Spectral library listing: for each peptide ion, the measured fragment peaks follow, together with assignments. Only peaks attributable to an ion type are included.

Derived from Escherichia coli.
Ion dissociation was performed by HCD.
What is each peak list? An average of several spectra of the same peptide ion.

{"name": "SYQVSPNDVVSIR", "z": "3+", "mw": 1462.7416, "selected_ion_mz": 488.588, "peak_list": [[474.305, 100, "y4"], [223.108, 50, "a2"], [375.236, 48, "y3"], [175.120, 31, "y1"], [101.072, 29, "Q immonium"], [379.163, 26, "b3"], [136.076, 22, "Y immonium"], [327.130, 21, "internal-PND"], [414.163, 17, "internal-SPND"], [573.374, 16, "y5"], [212.103, 16, "internal-PN"], [688.401, 16, "y6"], [251.103, 12, "b2"], [288.204, 10, "y2"], [802.442, 8, "y7"], [187.108, 8, "internal-VS"], [271.177, 7, "y2-17"], [228.135, 7, "internal-QV"], [200.139, 7, "internal-QV-28"], [158.092, 5, "y1-17"], [292.130, 5, "internal-YQ"], [185.092, 5, "internal-SP"]]}
Probability: 99%